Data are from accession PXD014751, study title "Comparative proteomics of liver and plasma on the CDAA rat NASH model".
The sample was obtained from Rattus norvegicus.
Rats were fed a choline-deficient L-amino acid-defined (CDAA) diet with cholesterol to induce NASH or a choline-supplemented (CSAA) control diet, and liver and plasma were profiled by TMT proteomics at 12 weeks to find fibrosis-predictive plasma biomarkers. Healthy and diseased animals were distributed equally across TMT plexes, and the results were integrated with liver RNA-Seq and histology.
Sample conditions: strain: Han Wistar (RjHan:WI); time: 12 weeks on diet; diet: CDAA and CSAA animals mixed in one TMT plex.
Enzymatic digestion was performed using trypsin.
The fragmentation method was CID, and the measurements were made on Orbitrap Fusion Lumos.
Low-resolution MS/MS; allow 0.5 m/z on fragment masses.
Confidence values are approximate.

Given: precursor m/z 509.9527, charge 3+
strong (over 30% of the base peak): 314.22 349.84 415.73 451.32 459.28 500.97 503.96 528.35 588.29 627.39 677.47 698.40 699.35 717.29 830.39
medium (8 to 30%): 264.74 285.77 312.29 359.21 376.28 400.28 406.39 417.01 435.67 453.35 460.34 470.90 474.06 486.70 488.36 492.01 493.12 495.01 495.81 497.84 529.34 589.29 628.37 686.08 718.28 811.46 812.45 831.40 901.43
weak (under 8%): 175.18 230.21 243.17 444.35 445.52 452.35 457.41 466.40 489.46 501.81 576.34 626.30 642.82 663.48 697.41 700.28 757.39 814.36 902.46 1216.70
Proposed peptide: [+229.1629]-GLQVALEEFHR
Chance of being right: 99%
Mods: a TMT 6/10/11-plex tag on the N-terminus
Mass error: -3.0 ppm
Share of listed intensity explained: 76%
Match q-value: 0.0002
Protein's organism: Rattus norvegicus
Order taken from the database: G1-L2
Peak annotations:
175.18 y1
230.21 y3++
264.74 b3++
312.29 y2
349.84 b5++
359.21 y5++
400.28 b2
406.39 b6++
415.73 y6++
451.32 y7++
459.28 y3
470.90 b7++
500.97 y8++
503.96 p-H2O+++
528.35 b3
529.34 b3 isotope
588.29 y4
589.29 y4 isotope
627.39 b4
628.37 b4 isotope
677.47 b10++
698.40 b5
699.35 b5 isotope
717.29 y5
718.28 y5 isotope
811.46 b6
812.45 b6 isotope
830.39 y6
831.40 y6 isotope
901.43 y7
902.46 y7 isotope
1216.70 b9